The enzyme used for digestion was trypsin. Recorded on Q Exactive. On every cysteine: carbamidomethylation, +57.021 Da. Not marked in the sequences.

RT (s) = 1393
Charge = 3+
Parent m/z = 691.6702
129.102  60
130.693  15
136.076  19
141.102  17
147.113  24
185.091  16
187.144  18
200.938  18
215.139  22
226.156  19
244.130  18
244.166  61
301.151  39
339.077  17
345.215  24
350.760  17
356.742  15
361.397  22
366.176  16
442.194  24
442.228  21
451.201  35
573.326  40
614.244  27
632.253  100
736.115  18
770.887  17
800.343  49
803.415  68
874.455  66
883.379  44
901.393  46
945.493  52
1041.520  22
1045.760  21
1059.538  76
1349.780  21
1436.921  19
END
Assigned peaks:
129.10  y1-H2O
147.11  y1
187.14  internal TI-CO
215.14  internal TI
226.16  y2-H2O
244.13  internal DK
244.17  y2
301.15  b3
345.22  y3
442.19  b9-H2O^2+
442.23  y4-H2O
451.20  b9^2+
573.33  y5
614.24  b6-H2O
632.25  b6
800.34  b8
803.42  y7
874.46  y8
883.38  b9-H2O
901.39  b9
945.49  y9
1041.52  y10-H2O
1059.54  y10
Assignment: GDKESDPATINAATELDTPK (0.99)
PTMs: none
Monoisotopic mass: 2071.9910 Da
Precursor mass error: -1.1 ppm
Share of listed intensity explained: 78%
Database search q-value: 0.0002
Neutral mass: 2071.989 Da
Order not fixed by the main ion series: G1-K3, E4-D6, P7-A8, T14-E15, L16-D17